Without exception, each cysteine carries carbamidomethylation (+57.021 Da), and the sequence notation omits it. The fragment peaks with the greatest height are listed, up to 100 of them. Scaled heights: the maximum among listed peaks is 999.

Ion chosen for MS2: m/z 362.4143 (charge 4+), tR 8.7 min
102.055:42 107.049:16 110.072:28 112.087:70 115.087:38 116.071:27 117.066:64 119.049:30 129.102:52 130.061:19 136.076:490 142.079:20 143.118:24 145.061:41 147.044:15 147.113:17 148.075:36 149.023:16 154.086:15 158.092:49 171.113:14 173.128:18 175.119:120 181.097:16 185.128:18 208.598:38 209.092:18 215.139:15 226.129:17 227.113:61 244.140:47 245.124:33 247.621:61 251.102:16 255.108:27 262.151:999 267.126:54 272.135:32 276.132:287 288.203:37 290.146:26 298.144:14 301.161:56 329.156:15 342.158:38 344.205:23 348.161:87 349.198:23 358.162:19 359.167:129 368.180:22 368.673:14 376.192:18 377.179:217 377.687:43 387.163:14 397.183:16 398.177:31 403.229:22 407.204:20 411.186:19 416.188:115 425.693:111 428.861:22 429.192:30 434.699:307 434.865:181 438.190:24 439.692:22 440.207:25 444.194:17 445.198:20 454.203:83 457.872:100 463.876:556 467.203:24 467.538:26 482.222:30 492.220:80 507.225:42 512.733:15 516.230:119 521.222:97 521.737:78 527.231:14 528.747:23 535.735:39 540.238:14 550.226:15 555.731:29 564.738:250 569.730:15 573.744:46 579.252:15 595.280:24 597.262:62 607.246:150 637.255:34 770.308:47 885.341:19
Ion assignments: y2 at 262.151, y11+++ at 463.876, immonium Y at 136.076, y7++ at 434.699, y9-H2O++ at 564.738, y3 at 377.179, y10+++ at 434.865, y3-H2O at 359.167, y1 at 175.119, y8++ at 516.230, b4 at 416.188, b7++ at 425.693, y11++++ at 348.161, b8++ at 454.203, int(YDRG) at 492.220, immonium R-NH3 at 112.087, a2 at 117.066, y5 at 597.262, b3 at 301.161, y1-NH3 at 158.092, y2-H2O at 244.140, y9++ at 573.744, y8-H2O++ at 507.225, b2 at 145.061, b9++ at 535.735, b4++ at 208.598, y2-NH3 at 245.124, int(RD) at 272.135, b4-H2O at 398.177, y6-H2O++ at 368.180, b8-H2O++ at 445.198, b3-H2O++ at 142.079, int(RDYD) at 550.226, b5 at 579.252, int(DRG) at 329.156, y6-NH3++ at 368.673, y4 at 540.238
Proposed sequence: GSRDYDRGYDSR (99%)
Calculated monoisotopic mass: 1445.6284 Da; Cleavages seen: 10 of 11; Protein: Eukaryotic translation initiation factor 4B (EIF4B, P23588); Location: 262-273; Organism: Homo sapiens; Observed mass: 1445.628 Da; Order taken from the database: D6-R7

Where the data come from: The origin of the sample is Homo sapiens. Conditions of this sample: strain: A549; material: cells; treatment: TNF-alpha; extract: FLAG-TNF receptor complex pull-down, in-gel digestion; method: SILAC labelling; fraction: 4. Protein cleavage by trypsin. Peptide fragmentation: HCD.